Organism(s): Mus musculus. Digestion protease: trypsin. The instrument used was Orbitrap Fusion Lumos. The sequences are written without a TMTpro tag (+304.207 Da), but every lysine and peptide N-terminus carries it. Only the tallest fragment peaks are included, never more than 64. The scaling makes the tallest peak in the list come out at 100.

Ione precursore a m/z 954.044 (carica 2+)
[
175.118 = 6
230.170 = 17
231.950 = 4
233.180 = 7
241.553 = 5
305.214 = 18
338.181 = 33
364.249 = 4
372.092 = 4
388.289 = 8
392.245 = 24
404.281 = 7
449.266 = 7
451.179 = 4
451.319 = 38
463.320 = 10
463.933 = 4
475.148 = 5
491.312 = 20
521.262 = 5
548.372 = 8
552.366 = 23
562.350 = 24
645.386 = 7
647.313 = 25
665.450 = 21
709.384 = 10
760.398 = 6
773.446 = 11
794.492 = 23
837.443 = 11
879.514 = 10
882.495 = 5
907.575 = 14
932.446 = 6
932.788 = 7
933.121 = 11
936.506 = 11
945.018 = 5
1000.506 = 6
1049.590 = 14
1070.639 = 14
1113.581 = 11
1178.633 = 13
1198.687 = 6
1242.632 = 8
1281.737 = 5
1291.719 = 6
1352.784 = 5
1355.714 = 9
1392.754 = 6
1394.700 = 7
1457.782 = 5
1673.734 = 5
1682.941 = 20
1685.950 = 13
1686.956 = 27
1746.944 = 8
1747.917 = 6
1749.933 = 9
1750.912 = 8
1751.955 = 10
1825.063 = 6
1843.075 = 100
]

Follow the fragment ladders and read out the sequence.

Precursor neutral mass is 1906.073 Da (m/z 954.044, charge state 2+).

Here is the y series, read from the C-terminus and starting from water plus a proton (19.018):
y1 451.319: +432.301 = K(+304.21)
y2 552.366: +101.047 = T
y3 665.450: +113.084 = L/I
y4 794.492: +129.042 = E
y5 907.575: +113.083 = L/I
y6 1070.639: +163.064 = Y
y7 1198.687: +128.048 = Q
What is left from the last y ion to MH+: 708.39 = a gap of unknown composition

b series read N-terminus first; origin at a proton (1.007):
b1 392.245: +391.238 = S with the terminal +304.21
b2 491.312: +99.067 = V
b3 562.350: +71.038 = A
b4 709.384: +147.034 = M(+15.99)
b5 837.443: +128.059 = Q
b6 1000.506: +163.063 = Y
b7 1113.581: +113.075 = L/I
b8 1242.632: +129.051 = E
b9 1355.714: +113.082 = L/I
From the final b ion to the full peptide (MH+, water subtracted): 533.36 = a gap (could be K(+304.21) + T, in either order)

Assigned peptide SVAM(ox)QYLELTK, theoretical mass 1906.073 Da. These steps cannot tell L from I.

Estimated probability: 0.99
Peak assignments: 451.319 y1+, 552.366 y2+, 665.450 y3+, 794.492 y4+, 907.575 y5+, 1070.639 y6+, 1198.687 y7+, 392.245 b1+, 491.312 b2+, 562.350 b3+, 709.384 b4+, 837.443 b5+, 1000.506 b6+, 1113.581 b7+, 1242.632 b8+, 1355.714 b9+, 1281.737 y8-CH4SO+, 645.386 b4-CH4SO+, 773.446 b5-CH4SO+, 936.506 b6-CH4SO+, 1049.590 b7-CH4SO+, 1178.633 b8-CH4SO+, 1291.719 b9-CH4SO+, 364.249 a1+, 463.320 a2+, 305.214 intact tag